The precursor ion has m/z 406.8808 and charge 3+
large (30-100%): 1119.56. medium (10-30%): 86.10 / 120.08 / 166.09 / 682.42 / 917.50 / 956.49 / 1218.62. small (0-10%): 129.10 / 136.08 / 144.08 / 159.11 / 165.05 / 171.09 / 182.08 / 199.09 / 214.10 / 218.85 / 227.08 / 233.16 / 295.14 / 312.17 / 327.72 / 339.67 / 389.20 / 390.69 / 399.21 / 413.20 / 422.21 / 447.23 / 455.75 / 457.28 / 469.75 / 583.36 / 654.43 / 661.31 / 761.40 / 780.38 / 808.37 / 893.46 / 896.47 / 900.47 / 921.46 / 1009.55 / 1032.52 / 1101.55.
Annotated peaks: 182.08 (y1+); 761.40 (y5+); 917.50 (y6+); 1032.52 (y7+); 1119.56 (y8+); 389.20 (b6++); 900.47 (y6-NH3+); 1101.55 (y8-H2O+); 159.11 (a2+); 1218.62 (precursor+); 86.10 (imm L/I); 120.08 (imm F); 136.08 (imm Y)
ID: VSDRYRFLY
Match confidence: 0.99
PTMs: none; Theoretical neutral mass: 1217.6193 Da; Precursor error: +1.0 ppm; Intensity explained: 59%; Bond coverage: 6 of 8; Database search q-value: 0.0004; Species: Homo sapiens

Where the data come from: The specimen is from Homo sapiens. Conditions of this sample: extract: MHC class I immunoprecipitated peptides. Take into account that no protease digestion was applied to these peptides. Measurements were performed with orbitrap as the instrument.